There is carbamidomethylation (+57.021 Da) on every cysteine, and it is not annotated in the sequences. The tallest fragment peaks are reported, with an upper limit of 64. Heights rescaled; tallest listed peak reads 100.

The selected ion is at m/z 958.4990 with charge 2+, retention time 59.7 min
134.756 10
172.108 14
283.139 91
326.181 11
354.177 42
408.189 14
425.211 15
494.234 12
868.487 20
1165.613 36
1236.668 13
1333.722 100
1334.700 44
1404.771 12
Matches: {"SAPGQAAPAPAEPTPADLVR": 0.90}
Elemental formula: C83H134N24O28
Intensity explained: 54%
Backbone bonds with an ion: 5 of 19
Identified fragments: 1333.722 [y13] | 354.177 [internal APGQ] | 1165.613 [y11] | 868.487 [y8] | 1236.668 [y12] | 494.234 [b6-H2O] | 1404.771 [y14]

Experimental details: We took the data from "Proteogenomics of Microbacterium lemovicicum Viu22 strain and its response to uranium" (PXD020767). Derived from Microbacterium sp. LEw-1055. Sample details: strain: Viu22. Protease: trypsin. Acquisition was done on Q Exactive HF.